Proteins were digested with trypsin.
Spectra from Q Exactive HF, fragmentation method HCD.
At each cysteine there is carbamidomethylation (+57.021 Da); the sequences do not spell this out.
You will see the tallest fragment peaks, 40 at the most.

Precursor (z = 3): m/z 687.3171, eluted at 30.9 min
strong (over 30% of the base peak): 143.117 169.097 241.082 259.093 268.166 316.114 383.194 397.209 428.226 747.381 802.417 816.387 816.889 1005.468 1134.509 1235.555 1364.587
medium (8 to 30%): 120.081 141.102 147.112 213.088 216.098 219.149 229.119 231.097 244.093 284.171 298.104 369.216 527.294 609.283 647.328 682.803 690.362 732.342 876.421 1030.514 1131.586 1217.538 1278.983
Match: EEGLPAVETEEEGYVSGHK 99%
Modified residues: none
Calculated monoisotopic mass: 2058.9382 Da
Precursor error: -4.2 ppm
Matched intensity: 77%
Backbone bonds with an ion: 15 of 18
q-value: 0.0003
Neutral mass: 2058.929 Da
Order not fixed by the main ion series: P5-A6, S16-G17
Annotation:
internal-PA	169.097
b2-H2O	241.082
y11	1235.555
y12	1364.587
y15 2+ isotope	816.889
y7	747.381
y4	428.226
b3	316.114
y15 2+	816.387
internal-EGLP	397.209
internal-GLP	268.166
y9	1005.468
b2	259.093
y10	1134.509
a2	231.097
y8	876.421
internal-PA-CO	141.102
b3-H2O	298.104
y11-H2O	1217.538
y6	690.362
y13 2+	732.342
y5	527.294
y1	147.112
y2	284.171
internal-VE	229.119
y12 2+	682.803
y11-H2O 2+	609.283